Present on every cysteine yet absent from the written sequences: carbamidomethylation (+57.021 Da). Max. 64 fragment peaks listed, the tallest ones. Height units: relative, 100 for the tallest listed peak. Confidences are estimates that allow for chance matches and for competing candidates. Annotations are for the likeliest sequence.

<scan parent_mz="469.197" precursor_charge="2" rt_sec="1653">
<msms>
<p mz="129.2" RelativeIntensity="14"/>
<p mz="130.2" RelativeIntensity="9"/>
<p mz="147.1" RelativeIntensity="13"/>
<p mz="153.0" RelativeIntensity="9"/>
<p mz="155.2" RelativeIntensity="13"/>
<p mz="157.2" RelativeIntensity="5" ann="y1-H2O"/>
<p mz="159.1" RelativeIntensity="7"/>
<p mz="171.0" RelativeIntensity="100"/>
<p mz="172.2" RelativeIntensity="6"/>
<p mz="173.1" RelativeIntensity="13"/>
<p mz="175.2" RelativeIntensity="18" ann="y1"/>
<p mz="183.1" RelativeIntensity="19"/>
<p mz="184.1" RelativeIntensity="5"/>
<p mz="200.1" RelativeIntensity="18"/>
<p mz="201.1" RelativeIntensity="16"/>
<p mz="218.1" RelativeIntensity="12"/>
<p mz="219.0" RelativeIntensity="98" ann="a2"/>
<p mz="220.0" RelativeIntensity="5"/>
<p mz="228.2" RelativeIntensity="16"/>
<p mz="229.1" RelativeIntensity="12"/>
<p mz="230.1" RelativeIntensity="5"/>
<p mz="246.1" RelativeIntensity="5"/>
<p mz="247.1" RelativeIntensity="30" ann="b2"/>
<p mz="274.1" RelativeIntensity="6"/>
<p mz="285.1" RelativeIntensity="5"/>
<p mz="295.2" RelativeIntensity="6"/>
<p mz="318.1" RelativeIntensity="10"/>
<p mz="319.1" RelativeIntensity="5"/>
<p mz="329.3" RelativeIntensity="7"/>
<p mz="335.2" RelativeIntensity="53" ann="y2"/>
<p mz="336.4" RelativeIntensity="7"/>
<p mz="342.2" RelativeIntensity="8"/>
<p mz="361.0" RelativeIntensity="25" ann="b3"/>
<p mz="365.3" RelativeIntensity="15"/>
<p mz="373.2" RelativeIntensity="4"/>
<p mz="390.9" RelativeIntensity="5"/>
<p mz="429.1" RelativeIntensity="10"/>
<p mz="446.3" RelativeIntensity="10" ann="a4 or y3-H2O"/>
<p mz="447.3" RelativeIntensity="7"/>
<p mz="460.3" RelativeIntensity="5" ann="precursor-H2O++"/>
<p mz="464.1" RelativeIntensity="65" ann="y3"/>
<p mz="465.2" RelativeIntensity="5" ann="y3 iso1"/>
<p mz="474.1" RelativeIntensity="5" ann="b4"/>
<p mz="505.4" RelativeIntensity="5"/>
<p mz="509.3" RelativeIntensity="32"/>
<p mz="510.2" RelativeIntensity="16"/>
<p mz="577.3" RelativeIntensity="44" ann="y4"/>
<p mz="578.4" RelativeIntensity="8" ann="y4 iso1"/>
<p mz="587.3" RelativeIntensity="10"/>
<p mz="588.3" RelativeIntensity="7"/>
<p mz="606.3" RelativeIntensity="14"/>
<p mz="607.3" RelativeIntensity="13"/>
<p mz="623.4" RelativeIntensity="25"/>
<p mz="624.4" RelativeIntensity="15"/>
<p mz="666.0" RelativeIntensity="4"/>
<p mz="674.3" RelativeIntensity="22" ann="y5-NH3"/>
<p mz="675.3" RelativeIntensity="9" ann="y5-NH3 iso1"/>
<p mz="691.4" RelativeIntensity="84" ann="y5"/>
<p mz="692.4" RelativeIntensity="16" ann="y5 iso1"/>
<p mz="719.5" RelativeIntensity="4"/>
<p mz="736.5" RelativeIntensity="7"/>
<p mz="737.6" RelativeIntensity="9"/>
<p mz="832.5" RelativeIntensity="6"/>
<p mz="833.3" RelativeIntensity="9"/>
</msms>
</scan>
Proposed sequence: DMNIECR (firm)
Calculated monoisotopic mass: 936.3793 Da; Intensity explained: 47%; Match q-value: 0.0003; Residues the ladder does not order: D1-M2

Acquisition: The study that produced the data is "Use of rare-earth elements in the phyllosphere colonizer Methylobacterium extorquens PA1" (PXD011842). Derived from Methylorubrum extorquens PA1. Experimental condition: strain: PA1; material: bacterial cells. Digestion of the proteins employed trypsin. Acquired on Orbitrap Fusion with HCD. The fragment scans are low resolution (about ±0.5 m/z).